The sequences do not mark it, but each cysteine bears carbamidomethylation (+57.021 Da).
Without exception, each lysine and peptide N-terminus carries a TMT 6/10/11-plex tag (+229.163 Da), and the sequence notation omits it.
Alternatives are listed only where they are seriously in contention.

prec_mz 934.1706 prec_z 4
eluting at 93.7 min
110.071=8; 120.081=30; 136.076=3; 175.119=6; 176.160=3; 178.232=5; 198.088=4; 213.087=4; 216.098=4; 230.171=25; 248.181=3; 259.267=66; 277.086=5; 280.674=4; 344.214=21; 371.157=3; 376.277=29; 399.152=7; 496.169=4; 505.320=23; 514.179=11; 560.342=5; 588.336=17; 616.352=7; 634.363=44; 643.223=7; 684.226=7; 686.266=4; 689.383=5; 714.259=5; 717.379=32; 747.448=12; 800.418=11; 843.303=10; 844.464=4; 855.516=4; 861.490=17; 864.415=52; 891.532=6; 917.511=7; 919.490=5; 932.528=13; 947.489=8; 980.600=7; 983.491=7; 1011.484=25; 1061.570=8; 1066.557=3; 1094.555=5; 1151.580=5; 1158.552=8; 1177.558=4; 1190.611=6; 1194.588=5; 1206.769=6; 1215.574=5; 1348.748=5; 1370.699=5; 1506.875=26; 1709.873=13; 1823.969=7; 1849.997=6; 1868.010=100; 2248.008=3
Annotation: {"376.277": "y1 +K", "505.320": "y2 +E", "634.363": "y3 +E", "747.448": "y4 +I", "861.490": "y5 +N", "932.528": "y6 +A", "1061.570": "y7 +E", "1190.611": "y8 +E", "344.214": "b1 +N", "588.336": "b3 +PF", "717.379": "b4 +E", "864.415": "b5 +M[Oxidation]", "1011.484": "b6 +F", "1158.552": "b7 +F", "1215.574": "b8 +G", "616.352": "y3-H2O", "844.464": "y5-NH3", "800.418": "b5-CH4SO", "947.489": "b6-CH4SO", "1094.555": "b7-CH4SO", "1151.580": "b8-CH4SO", "560.342": "a3", "689.383": "a4", "983.491": "a6", "198.088": "int SQ-H2O", "216.098": "int SQ", "277.086": "int EM[Oxidation]", "120.081": "imm. F", "230.171": "whole tag"}
Sequence: NPFEM[Oxidation]FFGGSQPNGEDEAESQEEANIEEK - very likely
Modified residues: oxidation on M5; Calculated monoisotopic mass: 3732.6779 Da; Bond coverage: 15 of 28; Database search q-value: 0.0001; Protein: ATP-dependent protease ATPase subunit ClpY (clpY, P39778); Position in protein: 149-177; Measured neutral mass: 3732.653 Da; Order not shown by the fragments: P2-F3, G9-Q21

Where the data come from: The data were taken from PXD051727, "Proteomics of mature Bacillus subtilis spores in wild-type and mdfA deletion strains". Organism: Bacillus subtilis PY79. Recorded for this sample: strain: PY79; material: mature spores; extract: high pH reversed-phase peptide fraction; fraction: 3. The proteins were cleaved with trypsin. These spectra were measured on Orbitrap Fusion.